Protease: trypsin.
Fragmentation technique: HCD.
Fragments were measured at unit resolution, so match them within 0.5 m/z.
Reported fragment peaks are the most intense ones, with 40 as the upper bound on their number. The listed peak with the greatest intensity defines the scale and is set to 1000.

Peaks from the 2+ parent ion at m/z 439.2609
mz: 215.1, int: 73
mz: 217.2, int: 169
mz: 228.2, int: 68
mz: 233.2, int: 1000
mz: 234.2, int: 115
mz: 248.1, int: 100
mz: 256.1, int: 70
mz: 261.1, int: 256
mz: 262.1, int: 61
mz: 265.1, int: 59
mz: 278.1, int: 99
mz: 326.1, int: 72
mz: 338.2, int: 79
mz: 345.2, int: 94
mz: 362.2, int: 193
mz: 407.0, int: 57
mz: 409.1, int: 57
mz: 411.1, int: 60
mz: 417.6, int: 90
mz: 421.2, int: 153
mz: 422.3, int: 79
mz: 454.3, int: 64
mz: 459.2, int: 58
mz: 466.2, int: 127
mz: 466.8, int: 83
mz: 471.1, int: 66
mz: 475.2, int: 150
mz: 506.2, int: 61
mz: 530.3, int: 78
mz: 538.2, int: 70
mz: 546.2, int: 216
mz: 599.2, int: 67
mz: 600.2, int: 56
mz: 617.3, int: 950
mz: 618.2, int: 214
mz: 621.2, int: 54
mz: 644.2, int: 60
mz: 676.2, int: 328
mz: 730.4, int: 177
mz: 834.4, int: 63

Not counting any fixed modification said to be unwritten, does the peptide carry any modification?
No, none.

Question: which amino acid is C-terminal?
That is lysine (K).

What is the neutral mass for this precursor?
Using (m/z − 1.00728) × 2, the mass is 876.507 Da.

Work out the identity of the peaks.
a2+ 233.2
y2+ 248.1
b2+ 261.1
y3-NH3+ 345.2
y3+ 362.2
y4+ 475.2
y5+ 546.2
y6-H2O+ 599.2
y6+ 617.3
y6+ isotope 618.2
y7+ 730.4

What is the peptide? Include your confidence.
FLAALNTK (99%)

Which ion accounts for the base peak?
Peak m/z 233.2 -> a2+: the first 2 residues (FL), charge 1+, minus CO.

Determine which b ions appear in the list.
b2.

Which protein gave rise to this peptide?
Probable anti-sigma-M factor YhdL (yhdL, O07581), residues 270 to 277.